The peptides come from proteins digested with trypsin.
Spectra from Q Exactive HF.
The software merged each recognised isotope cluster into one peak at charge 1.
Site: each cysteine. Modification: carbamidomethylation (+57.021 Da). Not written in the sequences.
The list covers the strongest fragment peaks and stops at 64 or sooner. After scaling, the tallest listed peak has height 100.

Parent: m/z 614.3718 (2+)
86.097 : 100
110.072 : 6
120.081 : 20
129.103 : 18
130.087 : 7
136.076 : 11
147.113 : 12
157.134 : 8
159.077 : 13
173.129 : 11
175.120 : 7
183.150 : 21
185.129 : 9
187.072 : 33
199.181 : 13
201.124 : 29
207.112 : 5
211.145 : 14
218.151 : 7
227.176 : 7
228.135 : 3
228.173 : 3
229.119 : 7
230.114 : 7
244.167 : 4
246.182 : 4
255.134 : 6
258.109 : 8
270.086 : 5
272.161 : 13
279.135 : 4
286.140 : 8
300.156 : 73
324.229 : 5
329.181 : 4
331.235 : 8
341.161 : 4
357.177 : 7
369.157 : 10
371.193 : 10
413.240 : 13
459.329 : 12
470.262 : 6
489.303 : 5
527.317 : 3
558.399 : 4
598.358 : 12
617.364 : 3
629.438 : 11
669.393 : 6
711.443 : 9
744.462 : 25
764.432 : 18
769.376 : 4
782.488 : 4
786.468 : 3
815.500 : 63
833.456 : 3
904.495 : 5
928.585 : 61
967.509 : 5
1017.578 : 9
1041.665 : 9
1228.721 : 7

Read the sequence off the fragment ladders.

The precursor m/z of 614.3718 at charge 2+ translates to a neutral mass of 1226.729 Da.

y fragments, read from the C-terminus, starting with one water and one proton (19.018):
y1 147.113: +128.095 = K
y2 218.151: +71.038 = A
y3 331.235: +113.084 = L/I
y4 459.329: +128.094 = K
y5 558.399: +99.070 = V
y6 629.438: +71.039 = A
y7 744.462: +115.024 = D
y8 815.500: +71.038 = A
y9 928.585: +113.085 = L/I
y10 1041.665: +113.080 = L/I
Whole peptide (MH+) minus the last y ion: 186.07 = a gap that could be W, or A + D, or E + G

Stepping through the b ions from the N-terminus, beginning from a proton (1.007):
b? 187.072: +186.065 = a gap that could be W, or A + D, or E + G
b? 300.156: +113.084 = L/I
b? 413.240: +113.084 = L/I

Reading, N- to C-terminus: <186.065>LLADAVKLAK (unresolved stretches are given as masses). Leu and Ile weigh the same, so both are written L.

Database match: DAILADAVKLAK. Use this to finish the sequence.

- DA: calculated 186.064, observed 186.065
Calculated mass 1226.723 Da; observed 1226.729 Da.

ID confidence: 0.99
Fragment annotation: y1 at 147.113 | y2 at 218.151 | y3 at 331.235 | y4 at 459.329 | y5 at 558.399 | y6 at 629.438 | y7 at 744.462 | y8 at 815.500 | y9 at 928.585 | y10 at 1041.665 | b2 at 187.072 | b3 at 300.156 | b4 at 413.240 | y1-H2O at 129.103 | y1-NH3 at 130.087 | y2-NH3 at 201.124 | a2 at 159.077 | a3 at 272.161 | AI-CO internal at 157.134 | AI internal at 185.129 | IL-CO internal at 199.181 | IL internal at 227.176 | VK internal at 228.173 | ADA internal at 258.109 | DAV internal at 286.140 | ADAV internal at 357.177 | LADA internal at 371.193 | immonium L/I at 86.097